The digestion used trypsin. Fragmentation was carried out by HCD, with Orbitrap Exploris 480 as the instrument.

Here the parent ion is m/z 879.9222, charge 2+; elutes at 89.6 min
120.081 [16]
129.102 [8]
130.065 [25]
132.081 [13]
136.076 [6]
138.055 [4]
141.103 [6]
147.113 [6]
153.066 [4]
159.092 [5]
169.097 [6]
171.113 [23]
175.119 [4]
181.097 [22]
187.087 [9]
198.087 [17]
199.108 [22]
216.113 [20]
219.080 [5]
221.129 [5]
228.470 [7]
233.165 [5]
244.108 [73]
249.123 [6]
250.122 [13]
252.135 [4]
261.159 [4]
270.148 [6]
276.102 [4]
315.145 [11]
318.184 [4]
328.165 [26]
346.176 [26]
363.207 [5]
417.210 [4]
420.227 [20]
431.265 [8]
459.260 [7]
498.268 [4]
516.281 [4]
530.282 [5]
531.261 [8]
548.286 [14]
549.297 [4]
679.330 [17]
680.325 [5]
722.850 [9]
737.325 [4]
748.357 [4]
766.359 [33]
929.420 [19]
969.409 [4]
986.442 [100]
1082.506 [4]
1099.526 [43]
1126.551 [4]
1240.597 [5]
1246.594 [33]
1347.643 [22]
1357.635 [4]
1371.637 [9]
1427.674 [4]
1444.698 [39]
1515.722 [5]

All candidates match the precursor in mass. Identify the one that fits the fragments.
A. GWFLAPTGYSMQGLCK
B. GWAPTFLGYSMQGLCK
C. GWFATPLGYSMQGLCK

Answer: B
How many b and y ions match? 11 for A, 17 for B and 12 for C.

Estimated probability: 99%
Labelled peaks:
147.113	y1 +K
250.122	y2 +C
363.207	y3 +L
420.227	y4 +G
548.286	y5 +Q
679.330	y6 +M
766.359	y7 +S
929.420	y8 +Y
986.442	y9 +G
1099.526	y10 +L
1246.594	y11 +F
1347.643	y12 +T
1444.698	y13 +P
722.850	y13^2
1515.722	y14 +A
244.108	b2 +GW
315.145	b3 +A
129.102	y1-H2O
346.176	y3-NH3
531.261	y5-NH3
969.409	y9-NH3
1082.506	y10-NH3
1427.674	y13-NH3
216.113	a2
141.103	int AP-CO
169.097	int AP
171.113	int LG
181.097	int PT-H2O
199.108	int PT
219.080	int SM
221.129	int TF-CO
233.165	int FL-CO
249.123	int TF
261.159	int FL
417.210	int APTF
459.260	int PTFL
516.281	int PTFLG
120.081	F immonium
136.076	Y immonium
159.092	W immonium